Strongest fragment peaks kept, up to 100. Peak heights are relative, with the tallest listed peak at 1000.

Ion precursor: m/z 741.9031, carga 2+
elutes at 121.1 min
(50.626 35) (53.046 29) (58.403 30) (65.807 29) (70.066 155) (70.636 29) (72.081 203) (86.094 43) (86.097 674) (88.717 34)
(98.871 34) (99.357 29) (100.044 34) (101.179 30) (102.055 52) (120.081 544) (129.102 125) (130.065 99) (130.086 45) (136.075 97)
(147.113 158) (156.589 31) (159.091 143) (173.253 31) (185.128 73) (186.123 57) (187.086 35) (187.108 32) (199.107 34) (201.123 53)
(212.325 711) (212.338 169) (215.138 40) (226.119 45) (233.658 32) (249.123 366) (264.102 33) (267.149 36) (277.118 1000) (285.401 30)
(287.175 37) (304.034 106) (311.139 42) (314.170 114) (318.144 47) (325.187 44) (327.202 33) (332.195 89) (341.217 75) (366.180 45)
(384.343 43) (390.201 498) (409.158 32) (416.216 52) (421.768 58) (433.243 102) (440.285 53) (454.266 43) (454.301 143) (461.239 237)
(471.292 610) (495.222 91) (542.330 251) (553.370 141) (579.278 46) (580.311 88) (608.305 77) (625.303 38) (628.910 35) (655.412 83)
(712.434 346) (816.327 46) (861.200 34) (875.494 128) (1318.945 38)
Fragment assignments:
y1: 147.113
y4: 471.292
y5: 542.330
y6: 655.412
y7: 712.434
y8: 875.494
b2: 277.118
b3: 390.201
b4: 461.239
b5: 608.305
y1-H2O: 129.102
y1-NH3: 130.086
y4-NH3: 454.266
a2: 249.123
a4: 433.243
a5: 580.311
int. LA: 185.128
int. FY: 311.139
int. ELA: 314.170
int. PNI: 325.187
int. LAF: 332.195
imm. P: 70.066
imm. L/I: 86.097
imm. E: 102.055
imm. F: 120.081
imm. Y: 136.075
Peptide: FELAFYGLAPNIK, 99%
Elemental formula: C73H107N15O18 | Mass error: -0.1 ppm | Bond coverage: 9 of 12 | Residues the ladder does not order: F1-E2, P10-I12

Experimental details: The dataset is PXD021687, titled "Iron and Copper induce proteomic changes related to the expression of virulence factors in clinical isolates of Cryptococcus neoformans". Organism of origin: Cryptococcus neoformans VNI. The study asks how combined iron and copper exposure changes the cytoplasmic proteome of two clinical isolates of Cryptococcus neoformans var. grubii VNI with high and low pathogenicity. Each isolate was grown in minimal medium with or without 50 µM iron plus 500 µM copper, in four biological replicates, and the conditions were compared by label-free quantitative proteomics. Sample conditions: strain: clinical isolate 2807 (VNI); material: cytoplasmic protein extract of yeast cells; medium: minimal medium. Proteins were subjected to digestion with trypsin. Instrument: Q Exactive HF.